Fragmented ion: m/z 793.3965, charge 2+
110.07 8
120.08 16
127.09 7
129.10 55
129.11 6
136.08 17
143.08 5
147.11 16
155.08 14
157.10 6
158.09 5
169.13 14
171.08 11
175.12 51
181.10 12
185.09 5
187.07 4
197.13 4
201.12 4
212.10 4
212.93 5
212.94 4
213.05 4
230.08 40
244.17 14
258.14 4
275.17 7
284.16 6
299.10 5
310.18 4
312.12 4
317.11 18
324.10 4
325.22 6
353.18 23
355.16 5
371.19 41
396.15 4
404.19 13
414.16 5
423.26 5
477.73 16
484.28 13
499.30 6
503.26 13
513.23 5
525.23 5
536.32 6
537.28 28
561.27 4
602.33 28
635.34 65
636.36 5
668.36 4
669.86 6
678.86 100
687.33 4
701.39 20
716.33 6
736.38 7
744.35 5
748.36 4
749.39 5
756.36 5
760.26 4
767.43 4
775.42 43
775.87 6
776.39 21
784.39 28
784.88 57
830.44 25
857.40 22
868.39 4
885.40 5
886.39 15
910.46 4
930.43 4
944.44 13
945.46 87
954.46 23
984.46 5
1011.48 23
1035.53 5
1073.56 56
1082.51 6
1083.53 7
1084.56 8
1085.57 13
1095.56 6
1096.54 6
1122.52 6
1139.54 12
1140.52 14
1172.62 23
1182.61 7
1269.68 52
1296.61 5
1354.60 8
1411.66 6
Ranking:
#1 NDSPVKDEVVVNDR (99%)
Modifications: none
Formula: C65H108N20O26
Precursor mass error: +2.6 ppm
Protein: Tissue alpha-L-fucosidase (FUCA1, P04066)
Residues: 251-264
Taxon: Homo sapiens
Observed mass: 1584.778 Da
Stretches of unproven order: N12-D13
Ions assigned: 157.10 [internal SP-CO]; 158.09 [y1-NH3]; 169.13 [internal PV-CO]; 175.12 [y1]; 185.09 [internal SP]; 197.13 [internal PV]; 213.05 [b2-NH3]; 230.08 [b2]; 284.16 [internal SPV]; 299.10 [b3-H2O]; 317.11 [b3]; 325.22 [internal PVK]; 396.15 [b4-H2O]; 404.19 [y3]; 414.16 [b4]; 503.26 [y4]; 513.23 [b5]; 537.28 [y9^2]; 602.33 [y5]; 635.34 [y11^2]; 668.36 [internal PVKDEV]; 669.86 [y12-H2O^2]; 678.86 [y12^2]; 701.39 [y6]; 736.38 [y13^2]; 756.36 [b7]; 784.39 [precursor-H2O^2]; 784.88 [precursor-NH3^2]; 830.44 [y7]; 857.40 [a8]; 885.40 [b8]; 945.46 [y8]; 984.46 [b9]; 1073.56 [y9]; 1083.53 [b10]; 1172.62 [y10]; 1182.61 [b11]; 1269.68 [y11]; 1411.66 [b13]

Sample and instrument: Organism(s): Homo sapiens. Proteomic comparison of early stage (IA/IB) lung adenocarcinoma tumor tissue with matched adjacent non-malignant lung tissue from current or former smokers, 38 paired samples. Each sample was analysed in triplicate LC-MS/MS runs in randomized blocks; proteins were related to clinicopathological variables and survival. Conditions of this sample: material: lung tissue; clinical group: lung adenocarcinoma tumor; method: nanoLC-MS/MS, Q Exactive Plus, data-dependent, label-free. The experiment used HCD for fragmentation.